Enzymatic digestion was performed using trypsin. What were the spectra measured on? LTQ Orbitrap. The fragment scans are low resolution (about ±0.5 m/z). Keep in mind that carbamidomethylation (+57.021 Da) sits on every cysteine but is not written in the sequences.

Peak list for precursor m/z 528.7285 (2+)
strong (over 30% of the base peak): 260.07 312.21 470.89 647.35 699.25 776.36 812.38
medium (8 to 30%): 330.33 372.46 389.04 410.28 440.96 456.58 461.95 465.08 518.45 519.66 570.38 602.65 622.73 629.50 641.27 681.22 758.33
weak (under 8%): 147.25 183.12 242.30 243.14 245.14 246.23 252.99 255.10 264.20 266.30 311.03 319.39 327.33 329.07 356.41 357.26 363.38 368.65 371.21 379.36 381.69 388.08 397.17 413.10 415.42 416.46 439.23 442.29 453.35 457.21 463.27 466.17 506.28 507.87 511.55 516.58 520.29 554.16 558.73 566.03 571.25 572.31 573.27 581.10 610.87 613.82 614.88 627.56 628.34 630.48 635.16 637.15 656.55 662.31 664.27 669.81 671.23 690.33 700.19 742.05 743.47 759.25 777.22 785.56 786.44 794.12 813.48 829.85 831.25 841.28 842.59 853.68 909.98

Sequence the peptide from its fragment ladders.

The precursor m/z of 528.7285 at charge 2+ translates to a neutral mass of 1055.442 Da.

Take water plus a proton (19.018) as the start and read the y series from the C-terminus:
y1 147.25: +128.23 = K/Q
y2 260.07: +112.82 = L/I
y4 518.45: +258.38 = a gap consistent with E + E
y5 647.35: +128.90 = E
y6 776.36: +129.01 = E
Subtract the last y ion from the whole peptide (MH+): 280.09 = a stretch of undetermined residues

These steps get as far as [gap 280.09]EE[gap 258.38]L(K/Q), leaving the gaps open. Read L as L or I.

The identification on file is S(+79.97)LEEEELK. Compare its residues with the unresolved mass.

Gap 280.09 -> S(+79.97)L (280.082)
Gap 258.38 -> EE (258.085)
The peptide's calculated mass is 1055.442 Da.

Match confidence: 0.99
Interpreted peaks: y1 at 147.25; y2 at 260.07; y4 at 518.45; y5 at 647.35; y6 at 776.36; b3 at 410.28; y6-18 at 758.33; b2-98 at 183.12; b3-98 at 312.21; b5-98 at 570.38; b6-98 at 699.25; b7-98 at 812.38; y3 or y6^2+ at 389.04; b5-98 isotope at 571.25; b6-98 isotope at 700.19; y6 isotope at 777.22; b7-98 isotope at 813.48